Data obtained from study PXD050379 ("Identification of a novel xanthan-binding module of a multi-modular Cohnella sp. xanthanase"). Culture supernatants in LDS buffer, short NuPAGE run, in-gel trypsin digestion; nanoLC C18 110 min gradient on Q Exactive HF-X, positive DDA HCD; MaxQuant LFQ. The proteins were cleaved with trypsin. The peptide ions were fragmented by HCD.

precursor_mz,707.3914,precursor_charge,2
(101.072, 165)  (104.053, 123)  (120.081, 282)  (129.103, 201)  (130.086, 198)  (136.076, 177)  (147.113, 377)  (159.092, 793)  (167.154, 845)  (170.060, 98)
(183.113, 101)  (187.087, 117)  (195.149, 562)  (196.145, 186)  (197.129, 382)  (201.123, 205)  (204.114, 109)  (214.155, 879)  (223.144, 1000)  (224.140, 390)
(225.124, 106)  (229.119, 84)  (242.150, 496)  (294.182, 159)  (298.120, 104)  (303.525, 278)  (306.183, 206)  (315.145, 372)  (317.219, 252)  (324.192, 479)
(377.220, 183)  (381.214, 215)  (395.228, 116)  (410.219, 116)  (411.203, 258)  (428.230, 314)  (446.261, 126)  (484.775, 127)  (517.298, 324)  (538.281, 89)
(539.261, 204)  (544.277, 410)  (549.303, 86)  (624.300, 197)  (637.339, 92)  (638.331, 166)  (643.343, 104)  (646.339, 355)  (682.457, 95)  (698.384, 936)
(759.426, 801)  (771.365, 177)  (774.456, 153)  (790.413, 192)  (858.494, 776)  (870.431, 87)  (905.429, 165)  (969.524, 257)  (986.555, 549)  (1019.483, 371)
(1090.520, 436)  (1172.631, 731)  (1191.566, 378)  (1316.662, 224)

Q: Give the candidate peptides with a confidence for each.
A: {"QLWQVLEAEGLK": "confident"}

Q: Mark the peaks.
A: 101.072: a1; 129.103: y1-H2O; 130.086: y1-NH3; 147.113: y1; 159.092: immonium W; 214.155: a2; 224.140: b2-H2O; 225.124: b2-NH3; 242.150: b2; 315.145: internal WQ; 317.219: y3; 410.219: b3-H2O; 411.203: b3-NH3; 428.230: b3; 446.261: y4; 484.775: y9-H2O^2+; 517.298: y5; 538.281: b4-H2O; 539.261: b4-NH3; 638.331: b5-NH3; 646.339: y6; 698.384: prec-H2O^2+; 759.426: y7; 858.494: y8; 969.524: y9-NH3; 986.555: y9; 1172.631: y10

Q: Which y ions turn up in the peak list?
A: y1, y3, y4, y5, y6, y7, y8, y9 and y10.

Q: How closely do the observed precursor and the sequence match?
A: We calculate m/z 707.3905, so the error is +1.3 ppm.